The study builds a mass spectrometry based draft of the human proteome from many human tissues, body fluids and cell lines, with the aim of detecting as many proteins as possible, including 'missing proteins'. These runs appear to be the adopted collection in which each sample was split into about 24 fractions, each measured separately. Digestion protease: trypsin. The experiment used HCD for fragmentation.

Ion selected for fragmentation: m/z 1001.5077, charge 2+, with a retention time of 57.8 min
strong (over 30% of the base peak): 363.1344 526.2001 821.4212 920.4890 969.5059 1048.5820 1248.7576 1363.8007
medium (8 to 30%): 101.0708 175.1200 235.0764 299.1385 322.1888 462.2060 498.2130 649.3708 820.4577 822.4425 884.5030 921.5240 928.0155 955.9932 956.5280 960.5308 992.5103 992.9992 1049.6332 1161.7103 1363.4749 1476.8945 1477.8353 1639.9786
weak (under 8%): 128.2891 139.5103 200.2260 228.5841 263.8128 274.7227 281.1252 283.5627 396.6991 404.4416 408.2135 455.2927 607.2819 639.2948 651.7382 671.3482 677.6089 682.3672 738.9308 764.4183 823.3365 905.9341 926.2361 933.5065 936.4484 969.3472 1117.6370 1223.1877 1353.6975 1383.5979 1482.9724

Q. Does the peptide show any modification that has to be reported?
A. Reportable modification: yes; oxidation on M1.

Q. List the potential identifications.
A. M(ox)SQYLDSLKVGDVVEFR, 99%

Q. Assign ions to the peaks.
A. 101.07: immonium Q; 175.12: y1; 235.08: b2; 299.14: b3-CH4SO; 322.19: y2; 363.13: b3; 526.20: b4; 649.37: y5; 682.37: y12++; 821.42: y7; 823.34: b7-H2O; 905.93: b16-NH3++; 920.49: y8; 969.51: p-CH4SO++; 992.51: p-H2O++; 993.00: p-NH3++; 1048.58: y9

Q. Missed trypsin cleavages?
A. It contains 1, located after K9.

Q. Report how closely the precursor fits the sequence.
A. Theoretical m/z 1001.5011; mass error +6.5 ppm.

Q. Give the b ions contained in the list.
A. b2, b3 and b4.